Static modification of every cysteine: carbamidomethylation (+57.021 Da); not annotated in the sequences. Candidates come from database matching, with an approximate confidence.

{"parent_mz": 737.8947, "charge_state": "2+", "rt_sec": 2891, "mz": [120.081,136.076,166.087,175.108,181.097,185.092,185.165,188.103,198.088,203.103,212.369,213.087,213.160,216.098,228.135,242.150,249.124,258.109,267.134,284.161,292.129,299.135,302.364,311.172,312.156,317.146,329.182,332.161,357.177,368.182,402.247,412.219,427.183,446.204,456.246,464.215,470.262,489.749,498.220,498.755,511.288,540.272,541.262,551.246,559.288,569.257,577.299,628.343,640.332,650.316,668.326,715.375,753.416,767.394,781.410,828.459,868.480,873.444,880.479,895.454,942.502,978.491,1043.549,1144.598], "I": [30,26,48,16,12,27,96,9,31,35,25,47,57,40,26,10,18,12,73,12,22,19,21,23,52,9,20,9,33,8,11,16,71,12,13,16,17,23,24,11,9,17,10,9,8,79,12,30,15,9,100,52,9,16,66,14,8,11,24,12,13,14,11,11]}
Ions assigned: 185.165 [a2], 569.257 [int PDVDAA], 267.134 [y2], 427.183 [int PDVD], 781.410 [b8], 213.160 [b2], 312.156 [int PDV], 166.087 [y1], 357.177 [int VDAA], 120.081 [imm F], 880.479 [b9], 498.220 [int PDVDA], 311.172 [int INT-18], 329.182 [int INT], 299.135 [int NTT-18], 249.124 [y2-18], 464.215 [y4-18], 258.109 [int DAA], 577.299 [y5-18], 242.150 [int AAV], 317.146 [int NTT], 753.416 [a8], 368.182 [y3]
Leading candidate: VLPDVDAAVINTTF
Conf.: strong, 90%
PTMs: none
Molecular formula: C67H107N15O22
Calculated mass: 1473.7715 Da
Mass error: +2.3 ppm
Precursor neutral mass: 1473.775 Da
Termini: one end was not made by the enzyme
Order not fixed by the main ion series: V1-L2, P3-A8, I10-N11

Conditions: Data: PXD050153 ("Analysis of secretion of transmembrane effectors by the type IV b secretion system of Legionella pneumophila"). The sample was sourced from Legionella pneumophila. Protease for the digest: trypsin. Measured on Q Exactive (HCD).